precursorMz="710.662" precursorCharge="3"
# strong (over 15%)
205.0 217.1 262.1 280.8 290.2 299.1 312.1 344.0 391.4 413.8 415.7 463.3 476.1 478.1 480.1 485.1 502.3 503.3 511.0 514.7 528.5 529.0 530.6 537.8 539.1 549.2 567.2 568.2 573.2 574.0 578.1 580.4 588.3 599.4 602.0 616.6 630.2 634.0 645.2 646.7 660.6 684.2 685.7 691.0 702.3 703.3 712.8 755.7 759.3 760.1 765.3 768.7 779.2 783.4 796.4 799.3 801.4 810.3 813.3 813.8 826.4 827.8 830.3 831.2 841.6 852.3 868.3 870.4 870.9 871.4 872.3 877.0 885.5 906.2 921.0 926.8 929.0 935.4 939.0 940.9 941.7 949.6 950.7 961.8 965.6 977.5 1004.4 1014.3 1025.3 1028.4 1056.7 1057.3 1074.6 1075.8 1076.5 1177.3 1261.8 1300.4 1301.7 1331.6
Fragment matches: {"262.1": "y2", "573.2": "y5", "702.3": "y6", "830.3": "y7", "977.5": "y8", "1074.6": "y9", "537.8": "y9 2+", "1331.6": "y11", "759.3": "y13 2+", "885.5": "y15 2+", "949.6": "y16 2+", "684.2": "b6", "799.3": "b7", "870.4": "b8", "529.0": "b9 2+", "1300.4": "b11", "779.2": "b13 2+", "935.4": "b16 2+", "813.3": "y7-NH3", "205.0": "a2", "476.1": "y4 or b4", "827.8": "b14 2+ or y14 2+", "831.2": "y7 M+1"}
Likeliest peptide: TMQDHADAWPFKEPVDSR
Confidence: confident, 99%
Modified residues: none; Bonds covered: 12 of 17; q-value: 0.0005

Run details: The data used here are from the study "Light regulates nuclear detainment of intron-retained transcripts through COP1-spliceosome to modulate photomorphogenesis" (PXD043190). The sample material stems from Arabidopsis thaliana. Conditions of this sample: genotype: DCS5 overexpression (YFP tag); treatment: immunoprecipitation bait DCS5 (YFP tag). The proteins were cleaved with trypsin. Spectra were acquired by HCD fragmentation; the instrument was Orbitrap Fusion. MS2 resolution: low (0.5 m/z tolerance).